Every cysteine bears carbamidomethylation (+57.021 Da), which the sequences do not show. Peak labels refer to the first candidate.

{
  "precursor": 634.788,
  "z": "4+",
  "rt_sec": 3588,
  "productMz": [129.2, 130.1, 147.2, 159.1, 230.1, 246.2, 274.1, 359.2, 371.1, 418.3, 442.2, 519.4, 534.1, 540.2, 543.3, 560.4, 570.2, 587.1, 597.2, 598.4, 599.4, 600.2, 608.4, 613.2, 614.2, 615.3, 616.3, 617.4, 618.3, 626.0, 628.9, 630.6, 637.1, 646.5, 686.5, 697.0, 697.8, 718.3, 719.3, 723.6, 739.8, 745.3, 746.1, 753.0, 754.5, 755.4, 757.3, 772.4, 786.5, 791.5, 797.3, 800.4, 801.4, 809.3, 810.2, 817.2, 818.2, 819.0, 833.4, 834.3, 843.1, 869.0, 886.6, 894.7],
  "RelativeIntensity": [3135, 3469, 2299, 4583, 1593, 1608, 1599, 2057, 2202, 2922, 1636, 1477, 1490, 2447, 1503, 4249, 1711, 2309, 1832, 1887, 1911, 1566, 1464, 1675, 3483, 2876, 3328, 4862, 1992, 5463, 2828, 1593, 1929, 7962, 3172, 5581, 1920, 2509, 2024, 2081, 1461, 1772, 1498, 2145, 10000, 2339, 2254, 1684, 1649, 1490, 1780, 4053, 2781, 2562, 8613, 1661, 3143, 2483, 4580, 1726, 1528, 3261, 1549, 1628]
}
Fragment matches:
y3 +WGR	418.3
y6 +GKD	718.3
y7 +N(+0.98)	833.4
y10++ +TNA	560.4
y12++ +GD	646.5
y13++ +T	697.0
y14++ +D	754.5
y15++ +Q	818.2
y16++ +T	869.0
b2 +KT	230.1
b3 +E	359.2
b5 +PS	543.3
b7 +AW	800.4
b15++	817.2
b6-NH3	597.2
p-H2O++++	630.6
imm. W	159.1
y7 M+1	834.3
Leading candidate: KTEPSAWTQDTGDTNAN(+0.98)GKDWGR
How sure: 90%
Modifications: deamidation on N17
Elemental formula: C106H158N32O41
Theoretical neutral mass: 2535.1262 Da
Bond coverage: 13 of 22
Measured neutral mass: 2535.123 Da
Stretches of unproven order: K1-T2, P4-S5, A6-W7, G12-D13, T14-N15, G18-D20, W21-R23

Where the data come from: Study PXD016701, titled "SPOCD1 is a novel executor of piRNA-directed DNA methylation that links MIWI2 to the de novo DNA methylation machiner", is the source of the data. The sample was sourced from Mus musculus. Sample details: material: foetal testis; time: embryonic day 16.5; genotype: wild type; treatment: benzonase; extract: anti-HA immunoprecipitation. Digestion: trypsin. Spectra were recorded on Orbitrap Fusion Lumos using HCD fragmentation. Fragment tolerance: 0.5 m/z.